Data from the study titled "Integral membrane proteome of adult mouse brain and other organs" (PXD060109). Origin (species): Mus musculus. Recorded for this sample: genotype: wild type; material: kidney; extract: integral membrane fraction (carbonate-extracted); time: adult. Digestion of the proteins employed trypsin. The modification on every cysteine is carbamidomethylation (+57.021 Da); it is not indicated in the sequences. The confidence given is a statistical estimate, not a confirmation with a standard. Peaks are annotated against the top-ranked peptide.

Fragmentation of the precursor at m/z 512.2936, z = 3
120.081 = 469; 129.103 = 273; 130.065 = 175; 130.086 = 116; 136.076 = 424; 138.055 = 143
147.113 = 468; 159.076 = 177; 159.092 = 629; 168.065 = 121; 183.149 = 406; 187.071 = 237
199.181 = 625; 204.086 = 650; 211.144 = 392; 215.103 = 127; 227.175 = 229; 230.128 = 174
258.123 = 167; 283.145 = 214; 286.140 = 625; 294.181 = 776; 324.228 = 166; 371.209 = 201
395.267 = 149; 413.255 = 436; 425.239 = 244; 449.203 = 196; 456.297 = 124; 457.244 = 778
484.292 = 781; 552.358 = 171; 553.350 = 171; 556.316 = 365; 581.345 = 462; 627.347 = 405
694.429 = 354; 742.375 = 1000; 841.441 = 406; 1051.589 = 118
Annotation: 120.081 is imm. F; 129.103 is y1-H2O; 130.086 is y1-NH3; 136.076 is imm. Y; 147.113 is y1; 159.076 is internal-DA-CO; 159.092 is imm. W; 183.149 is internal-PL-CO; 187.071 is internal-DA; 199.181 is a2; 211.144 is internal-PL; 215.103 is internal-VD; 227.175 is b2; 230.128 is internal-WA-CO; 258.123 is internal-WA; 286.140 is internal-VDA; 294.181 is y2; 371.209 is internal-LWA; 413.255 is b3; 425.239 is internal-PLVD; 449.203 is internal-DAVY; 456.297 is a4; 457.244 is y3; 484.292 is b4; 553.350 is a5; 556.316 is y4; 581.345 is b5; 627.347 is y5; 694.429 is b6; 742.375 is y6; 841.441 is y7; 1051.589 is y9
Leading candidate: LLWAPLVDAVYFK, 99%
Mods: none | Formula: C78H115N15O17 | Backbone bonds with an ion: 11 of 12 | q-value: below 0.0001 | From protein: Acetyl-coenzyme A transporter 1 (Slc33a1, Q99J27) | Residues: 123-135 | Protein's organism: Mus musculus | Order taken from the database: none